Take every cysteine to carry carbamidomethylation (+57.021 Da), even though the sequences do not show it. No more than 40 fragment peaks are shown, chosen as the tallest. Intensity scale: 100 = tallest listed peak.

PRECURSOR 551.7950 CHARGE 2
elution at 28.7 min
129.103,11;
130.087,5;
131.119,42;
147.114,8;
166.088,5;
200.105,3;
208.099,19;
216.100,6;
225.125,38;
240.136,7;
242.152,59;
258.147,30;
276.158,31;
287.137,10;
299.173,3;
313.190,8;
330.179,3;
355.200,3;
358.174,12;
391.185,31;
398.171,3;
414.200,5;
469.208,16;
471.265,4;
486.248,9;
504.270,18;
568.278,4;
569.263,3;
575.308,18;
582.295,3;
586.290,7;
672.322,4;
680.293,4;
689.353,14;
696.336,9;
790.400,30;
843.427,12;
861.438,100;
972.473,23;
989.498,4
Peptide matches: {"IQATNALDEK": 0.99}
Modified residues: none
Molecular formula: C46H79N13O18
Calculated monoisotopic mass: 1101.5666 Da
Intensity explained: 79%
Taxon: Homo sapiens
Neutral mass: 1101.575 Da
Residues the ladder does not order: none
Explained peaks:
m/z 129.103: y1-H2O
m/z 130.087: y1-NH3
m/z 147.114: y1
m/z 200.105: internal-QA
m/z 216.100: internal-TN
m/z 225.125: b2-NH3
m/z 242.152: b2
m/z 258.147: y2-H2O
m/z 276.158: y2
m/z 287.137: internal-ATN
m/z 299.173: internal-NAL
m/z 313.190: b3
m/z 358.174: internal-ATNA
m/z 391.185: y3
m/z 414.200: internal-NALD
m/z 486.248: y9-H2O^2
m/z 504.270: y4
m/z 575.308: y5
m/z 582.295: b6-NH3
m/z 672.322: y6-NH3
m/z 689.353: y6
m/z 790.400: y7
m/z 843.427: y8-H2O
m/z 861.438: y8
m/z 972.473: y9-NH3
m/z 989.498: y9

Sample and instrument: The origin of the sample is Homo sapiens. Note that fragmentation was by HCD.